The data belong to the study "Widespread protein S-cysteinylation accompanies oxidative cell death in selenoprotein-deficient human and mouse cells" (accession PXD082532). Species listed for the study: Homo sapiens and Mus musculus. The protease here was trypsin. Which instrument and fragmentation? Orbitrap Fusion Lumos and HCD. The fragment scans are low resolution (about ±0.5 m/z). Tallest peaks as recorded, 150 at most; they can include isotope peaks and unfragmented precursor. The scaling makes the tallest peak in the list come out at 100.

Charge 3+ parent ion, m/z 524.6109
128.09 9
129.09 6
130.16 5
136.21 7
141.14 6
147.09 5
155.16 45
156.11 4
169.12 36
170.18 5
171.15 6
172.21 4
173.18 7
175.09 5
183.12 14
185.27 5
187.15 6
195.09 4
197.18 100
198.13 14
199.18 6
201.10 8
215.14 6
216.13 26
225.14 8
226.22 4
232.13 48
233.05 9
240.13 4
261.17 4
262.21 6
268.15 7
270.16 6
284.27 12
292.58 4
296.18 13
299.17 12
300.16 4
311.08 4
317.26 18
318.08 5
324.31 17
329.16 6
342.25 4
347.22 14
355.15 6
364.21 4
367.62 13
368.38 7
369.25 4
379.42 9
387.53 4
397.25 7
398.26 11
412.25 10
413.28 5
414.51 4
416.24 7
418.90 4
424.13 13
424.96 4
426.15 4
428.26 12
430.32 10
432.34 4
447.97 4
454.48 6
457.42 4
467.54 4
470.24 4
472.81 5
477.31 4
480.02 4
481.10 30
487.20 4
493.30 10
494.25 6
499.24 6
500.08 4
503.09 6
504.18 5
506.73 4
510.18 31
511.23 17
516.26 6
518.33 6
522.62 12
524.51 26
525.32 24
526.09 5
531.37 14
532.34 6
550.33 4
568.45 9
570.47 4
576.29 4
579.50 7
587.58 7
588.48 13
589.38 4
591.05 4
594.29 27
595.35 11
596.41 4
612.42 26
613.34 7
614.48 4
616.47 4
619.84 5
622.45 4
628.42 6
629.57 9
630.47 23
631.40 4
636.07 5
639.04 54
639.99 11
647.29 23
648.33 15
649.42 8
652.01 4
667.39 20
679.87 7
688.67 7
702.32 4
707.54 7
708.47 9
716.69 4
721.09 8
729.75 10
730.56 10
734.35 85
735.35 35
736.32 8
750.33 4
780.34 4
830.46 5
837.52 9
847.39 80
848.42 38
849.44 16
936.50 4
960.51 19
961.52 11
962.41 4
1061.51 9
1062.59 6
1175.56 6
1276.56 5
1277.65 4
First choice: (+26)-LGVTNTIISHYDGR, 0.80
Neutral mass: 1570.811 Da
Fragment assignments:
197.18 → b2
734.35 → y6
847.39 → y7
639.04 → y11^2
232.13 → y2
848.42 → y7 isotope
169.12 → a2
735.35 → y6 isotope
510.18 → y4
481.10 → y8^2
594.29 → b6-H2O
612.42 → b6
647.29 → y5
960.51 → y8
324.31 → y5^2
531.37 → y9^2
347.22 → y3
367.62 → y6^2
424.13 → y7^2
296.18 → b3
588.48 → y10^2
961.52 → y8 isotope
493.30 → b5-H2O or y4-NH3
1061.51 → y9
268.15 → a3
397.25 → b4
215.14 → y2-NH3
329.16 → y3-H2O
1175.56 → y10
175.09 → y1
1276.56 → y11
1277.65 → y11 isotope